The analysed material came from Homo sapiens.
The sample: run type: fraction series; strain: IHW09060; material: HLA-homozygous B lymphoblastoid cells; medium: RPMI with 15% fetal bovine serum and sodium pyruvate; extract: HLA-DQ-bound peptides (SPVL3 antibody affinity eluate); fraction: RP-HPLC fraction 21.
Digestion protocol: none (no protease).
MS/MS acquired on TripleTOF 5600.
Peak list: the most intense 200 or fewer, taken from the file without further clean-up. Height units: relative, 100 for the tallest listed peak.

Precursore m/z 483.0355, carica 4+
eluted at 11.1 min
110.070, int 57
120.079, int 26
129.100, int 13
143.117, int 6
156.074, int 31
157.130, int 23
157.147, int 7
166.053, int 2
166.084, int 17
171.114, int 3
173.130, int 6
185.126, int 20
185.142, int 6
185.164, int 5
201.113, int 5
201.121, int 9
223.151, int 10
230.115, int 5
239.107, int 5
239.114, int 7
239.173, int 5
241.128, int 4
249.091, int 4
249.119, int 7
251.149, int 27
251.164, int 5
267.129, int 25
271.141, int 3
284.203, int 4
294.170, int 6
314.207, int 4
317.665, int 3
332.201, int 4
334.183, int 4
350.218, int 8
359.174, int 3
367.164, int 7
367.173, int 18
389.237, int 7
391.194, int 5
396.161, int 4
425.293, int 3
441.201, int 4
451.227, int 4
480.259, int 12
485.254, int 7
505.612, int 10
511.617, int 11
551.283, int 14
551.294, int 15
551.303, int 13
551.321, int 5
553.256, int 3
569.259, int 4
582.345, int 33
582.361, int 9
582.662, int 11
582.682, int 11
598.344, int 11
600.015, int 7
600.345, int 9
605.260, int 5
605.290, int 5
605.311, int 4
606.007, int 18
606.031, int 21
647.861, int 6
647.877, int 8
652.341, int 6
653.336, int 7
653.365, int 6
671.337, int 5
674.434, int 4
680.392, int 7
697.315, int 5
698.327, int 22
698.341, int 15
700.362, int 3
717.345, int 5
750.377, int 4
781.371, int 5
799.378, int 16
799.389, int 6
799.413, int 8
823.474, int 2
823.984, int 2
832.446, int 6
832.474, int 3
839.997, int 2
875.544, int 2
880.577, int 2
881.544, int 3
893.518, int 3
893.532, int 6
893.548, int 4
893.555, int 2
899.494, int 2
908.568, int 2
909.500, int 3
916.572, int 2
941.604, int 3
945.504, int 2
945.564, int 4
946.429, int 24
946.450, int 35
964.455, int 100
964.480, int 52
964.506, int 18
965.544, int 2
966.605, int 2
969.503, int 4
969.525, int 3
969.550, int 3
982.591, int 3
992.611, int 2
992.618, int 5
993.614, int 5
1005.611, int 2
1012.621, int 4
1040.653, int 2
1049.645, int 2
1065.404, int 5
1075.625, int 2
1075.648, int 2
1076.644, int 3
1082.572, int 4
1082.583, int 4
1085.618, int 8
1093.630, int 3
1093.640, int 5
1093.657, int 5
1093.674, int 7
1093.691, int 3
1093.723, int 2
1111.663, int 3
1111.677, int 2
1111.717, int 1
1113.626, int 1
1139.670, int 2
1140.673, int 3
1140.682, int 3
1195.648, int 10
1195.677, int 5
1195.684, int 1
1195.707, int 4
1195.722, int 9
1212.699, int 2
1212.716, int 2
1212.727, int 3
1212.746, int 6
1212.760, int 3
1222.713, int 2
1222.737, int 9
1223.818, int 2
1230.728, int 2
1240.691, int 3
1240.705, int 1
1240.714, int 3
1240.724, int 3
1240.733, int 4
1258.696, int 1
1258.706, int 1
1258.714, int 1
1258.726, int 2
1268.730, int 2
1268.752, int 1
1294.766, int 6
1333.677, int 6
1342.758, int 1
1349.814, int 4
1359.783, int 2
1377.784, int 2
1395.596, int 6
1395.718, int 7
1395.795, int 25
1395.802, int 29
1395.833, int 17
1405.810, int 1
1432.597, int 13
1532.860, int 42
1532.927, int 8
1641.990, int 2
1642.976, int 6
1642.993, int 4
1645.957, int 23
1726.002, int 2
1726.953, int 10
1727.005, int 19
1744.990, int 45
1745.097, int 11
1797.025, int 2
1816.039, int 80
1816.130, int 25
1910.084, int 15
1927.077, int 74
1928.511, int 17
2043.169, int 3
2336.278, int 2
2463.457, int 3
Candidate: LAVLHTVLLHRSTGKFH
Assignment confidence: 0.99
Chemical formula: C89H145N27O21
Theoretical neutral mass: 1928.1108 Da
Intensity explained: 30%
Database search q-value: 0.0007
Taxon: Homo sapiens
Precursor neutral mass: 1928.113 Da
Residues whose order the peaks leave open: R11-F16
Fragment annotation:
immonium H: 110.070
immonium F: 120.079
y(1): 156.074
a(2): 157.130
b(2): 185.126
b(3): 284.203
internal-TVL: 314.207
internal-VLH: 350.218
y(8)++: 485.254
y(13)+++: 511.617
y(15)+++: 582.345
y(15)+++ isotope: 582.682
y(10)++: 598.344
y(16)+++: 606.007
y(11)++: 647.877
y(14)++: 823.474
y(14)++ isotope: 823.984
y(7): 832.446
y(16)-H2O++: 899.494
y(8): 969.503
y(9): 1082.583
y(10): 1195.677
y(11): 1294.766
y(12)-H2O: 1377.784
y(12): 1395.795
y(13): 1532.860
y(14): 1645.957
y(15)-H2O: 1727.005
y(15): 1744.990
y(16): 1816.039